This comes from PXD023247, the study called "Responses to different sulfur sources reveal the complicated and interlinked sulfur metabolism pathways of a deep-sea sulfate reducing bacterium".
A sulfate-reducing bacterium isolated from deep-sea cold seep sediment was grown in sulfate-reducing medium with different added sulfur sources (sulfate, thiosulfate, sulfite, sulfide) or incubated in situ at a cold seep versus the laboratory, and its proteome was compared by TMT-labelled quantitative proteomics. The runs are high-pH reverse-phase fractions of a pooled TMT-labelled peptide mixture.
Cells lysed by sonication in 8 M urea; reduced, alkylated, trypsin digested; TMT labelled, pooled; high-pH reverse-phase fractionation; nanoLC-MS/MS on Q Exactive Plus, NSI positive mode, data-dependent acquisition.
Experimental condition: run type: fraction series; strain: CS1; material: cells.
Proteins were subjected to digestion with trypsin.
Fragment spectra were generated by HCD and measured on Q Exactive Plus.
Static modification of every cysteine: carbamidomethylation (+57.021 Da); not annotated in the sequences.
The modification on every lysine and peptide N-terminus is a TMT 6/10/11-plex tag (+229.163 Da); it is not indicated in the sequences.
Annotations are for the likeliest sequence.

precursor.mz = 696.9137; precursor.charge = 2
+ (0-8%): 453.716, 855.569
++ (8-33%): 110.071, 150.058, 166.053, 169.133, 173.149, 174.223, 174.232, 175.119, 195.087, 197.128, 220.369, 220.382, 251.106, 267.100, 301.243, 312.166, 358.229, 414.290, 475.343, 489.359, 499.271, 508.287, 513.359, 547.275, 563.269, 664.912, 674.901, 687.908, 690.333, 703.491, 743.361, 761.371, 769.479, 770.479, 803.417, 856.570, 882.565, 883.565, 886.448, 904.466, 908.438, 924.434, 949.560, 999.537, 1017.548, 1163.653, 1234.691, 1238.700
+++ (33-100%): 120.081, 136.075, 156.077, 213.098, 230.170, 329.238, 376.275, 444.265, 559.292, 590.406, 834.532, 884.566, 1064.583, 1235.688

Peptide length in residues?
8 amino acid residues.

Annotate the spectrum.
230.170 tag ion; 301.243 a1; 329.238 b1; 376.275 y1; 444.265 b2; 489.359 y2; 559.292 b3; 590.406 y3; 687.908 precursor-H2O++; 690.333 b4; 703.491 y4; 803.417 b5; 834.532 y5; 886.448 b6-H2O; 904.466 b6; 949.560 y6; 999.537 b7-H2O; 1017.548 b7; 1064.583 y7

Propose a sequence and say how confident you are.
1. VDDMITIK 0.99

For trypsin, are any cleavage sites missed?
Missed cleavages: none.